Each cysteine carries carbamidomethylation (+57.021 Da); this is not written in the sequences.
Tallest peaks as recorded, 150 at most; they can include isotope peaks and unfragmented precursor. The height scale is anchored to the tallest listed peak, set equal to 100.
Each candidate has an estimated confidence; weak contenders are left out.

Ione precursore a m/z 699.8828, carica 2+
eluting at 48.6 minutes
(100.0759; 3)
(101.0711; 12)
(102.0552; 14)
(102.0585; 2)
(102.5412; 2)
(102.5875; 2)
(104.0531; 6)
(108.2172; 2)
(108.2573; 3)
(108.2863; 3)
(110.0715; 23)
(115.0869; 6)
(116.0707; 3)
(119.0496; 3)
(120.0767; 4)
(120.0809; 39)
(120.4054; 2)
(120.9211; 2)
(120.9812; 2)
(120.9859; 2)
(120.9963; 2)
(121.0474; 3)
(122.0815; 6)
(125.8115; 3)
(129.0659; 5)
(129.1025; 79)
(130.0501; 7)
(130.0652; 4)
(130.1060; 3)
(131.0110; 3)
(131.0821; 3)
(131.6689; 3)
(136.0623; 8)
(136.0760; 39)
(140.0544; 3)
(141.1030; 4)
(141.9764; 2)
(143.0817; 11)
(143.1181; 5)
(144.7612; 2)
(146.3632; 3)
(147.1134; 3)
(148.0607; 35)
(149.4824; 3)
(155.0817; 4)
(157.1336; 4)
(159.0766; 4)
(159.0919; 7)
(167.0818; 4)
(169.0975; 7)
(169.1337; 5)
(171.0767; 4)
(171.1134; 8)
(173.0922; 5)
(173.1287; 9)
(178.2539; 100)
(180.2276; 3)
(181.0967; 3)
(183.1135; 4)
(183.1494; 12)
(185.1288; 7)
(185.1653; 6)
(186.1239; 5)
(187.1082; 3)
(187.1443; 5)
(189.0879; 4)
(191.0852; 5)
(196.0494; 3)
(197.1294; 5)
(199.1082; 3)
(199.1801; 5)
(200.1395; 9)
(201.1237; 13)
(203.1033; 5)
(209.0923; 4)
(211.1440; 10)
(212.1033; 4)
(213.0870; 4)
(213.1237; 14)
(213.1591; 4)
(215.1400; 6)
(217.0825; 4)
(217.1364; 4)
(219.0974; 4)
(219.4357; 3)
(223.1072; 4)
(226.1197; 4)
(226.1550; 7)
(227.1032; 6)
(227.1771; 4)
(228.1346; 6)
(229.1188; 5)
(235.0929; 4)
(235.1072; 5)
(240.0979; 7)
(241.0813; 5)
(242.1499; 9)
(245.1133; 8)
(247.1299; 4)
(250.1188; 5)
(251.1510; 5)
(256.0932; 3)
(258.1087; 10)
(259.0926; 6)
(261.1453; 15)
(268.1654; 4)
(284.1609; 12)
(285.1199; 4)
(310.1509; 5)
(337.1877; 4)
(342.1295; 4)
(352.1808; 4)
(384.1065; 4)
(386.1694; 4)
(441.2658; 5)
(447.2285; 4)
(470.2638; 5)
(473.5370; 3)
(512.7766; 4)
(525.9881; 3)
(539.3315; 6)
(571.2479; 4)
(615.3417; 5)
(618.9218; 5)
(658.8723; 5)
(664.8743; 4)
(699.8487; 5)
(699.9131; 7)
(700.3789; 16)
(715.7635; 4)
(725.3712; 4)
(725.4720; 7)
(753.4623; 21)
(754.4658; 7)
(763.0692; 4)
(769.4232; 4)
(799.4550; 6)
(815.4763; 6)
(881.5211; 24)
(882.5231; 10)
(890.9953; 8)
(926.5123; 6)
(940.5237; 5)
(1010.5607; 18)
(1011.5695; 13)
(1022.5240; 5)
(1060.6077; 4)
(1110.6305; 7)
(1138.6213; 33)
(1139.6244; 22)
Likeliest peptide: [Acetyl]-AVAVRTLQEQLE (high)
PTMs: acetylation on the N-terminus
Formula: C60H103N17O21
Monoisotopic mass: 1397.7514 Da
Bond coverage: 8 of 11
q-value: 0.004
From protein: Pinin (PNN, Q9H307)
Protein positions: 2-13
Residues the ladder does not order: A1-V2, V4-R5, T6-L7
Peak annotations: {"148.0607": "y1", "1138.6213": "b10", "881.5211": "b8", "1139.6244": "b10 isotope", "753.4623": "b7", "1010.5607": "b9", "261.1453": "y2", "213.1237": "b2", "102.0552": "imm(E)", "1011.5695": "b9 isotope", "284.1609": "b3", "101.0711": "imm(Q)", "882.5231": "b8 isotope", "1110.6305": "a10", "130.0501": "y1-H2O", "185.1288": "a2", "725.4720": "a7", "754.4658": "b7 isotope", "539.3315": "b5", "441.2658": "b8²⁺", "386.1694": "internal-QEQ"}

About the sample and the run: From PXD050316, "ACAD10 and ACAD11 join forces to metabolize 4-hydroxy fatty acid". The sample derives from Homo sapiens. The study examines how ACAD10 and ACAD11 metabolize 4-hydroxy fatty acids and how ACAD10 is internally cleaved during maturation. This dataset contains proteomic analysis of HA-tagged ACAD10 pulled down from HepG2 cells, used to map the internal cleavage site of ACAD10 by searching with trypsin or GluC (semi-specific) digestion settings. Conditions of this sample: material: cell lysate affinity pull-down; extract: anti-HA pull-down. enzyme=Glu-C. Recorded with HCD fragmentation (instrument: Orbitrap Fusion Lumos).